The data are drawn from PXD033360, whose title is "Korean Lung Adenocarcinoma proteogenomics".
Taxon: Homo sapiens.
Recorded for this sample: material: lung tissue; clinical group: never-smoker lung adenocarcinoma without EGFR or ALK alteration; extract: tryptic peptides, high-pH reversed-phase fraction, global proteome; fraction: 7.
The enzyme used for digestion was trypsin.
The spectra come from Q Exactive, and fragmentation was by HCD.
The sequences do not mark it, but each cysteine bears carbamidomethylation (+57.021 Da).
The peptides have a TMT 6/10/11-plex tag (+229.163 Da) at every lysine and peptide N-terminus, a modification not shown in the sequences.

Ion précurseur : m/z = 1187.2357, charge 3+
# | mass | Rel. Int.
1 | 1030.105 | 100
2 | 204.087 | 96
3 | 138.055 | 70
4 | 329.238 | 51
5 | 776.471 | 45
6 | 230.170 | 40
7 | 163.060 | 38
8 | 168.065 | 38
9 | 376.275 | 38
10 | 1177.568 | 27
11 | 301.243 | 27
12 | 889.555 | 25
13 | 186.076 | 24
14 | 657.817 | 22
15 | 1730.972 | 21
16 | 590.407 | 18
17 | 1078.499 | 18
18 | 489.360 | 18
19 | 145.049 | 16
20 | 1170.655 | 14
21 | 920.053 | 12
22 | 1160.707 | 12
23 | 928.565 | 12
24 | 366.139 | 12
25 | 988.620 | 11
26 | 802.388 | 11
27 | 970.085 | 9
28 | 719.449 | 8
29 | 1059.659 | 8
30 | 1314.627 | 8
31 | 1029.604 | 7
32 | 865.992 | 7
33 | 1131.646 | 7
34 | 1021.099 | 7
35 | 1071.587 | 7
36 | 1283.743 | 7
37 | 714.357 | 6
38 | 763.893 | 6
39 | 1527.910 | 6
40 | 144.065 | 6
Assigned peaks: [(376.275, "y1"), (489.360, "y2"), (590.407, "y3"), (719.449, "y4"), (776.471, "y5"), (889.555, "y6"), (988.620, "y7"), (1059.659, "y8"), (1160.707, "y9"), (329.238, "b1"), (301.243, "a1"), (138.055, "oxonium HexNAc fragment"), (144.065, "oxonium HexNAc fragment"), (168.065, "oxonium HexNAc-2H2O"), (186.076, "oxonium HexNAc-H2O"), (204.087, "oxonium HexNAc"), (366.139, "oxonium HexHexNAc"), (928.565, "Y0²⁺"), (1030.105, "Y1²⁺"), (1131.646, "Y2²⁺"), (230.170, "cleaved tag")]
Possible sequences: {"VPGN(HexNAc2Hex8)VTAVLGETLK with an M+1 precursor": "90%"}
Formula: C142[13C]8H254N20[15N]2O74
Calculated mass: 3557.6998 Da
Explained intensity: 73%
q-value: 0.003
Taxon: Homo sapiens
Measured neutral mass: 3558.685 Da (M+1 peak)
Stretches of unproven order: P2-V5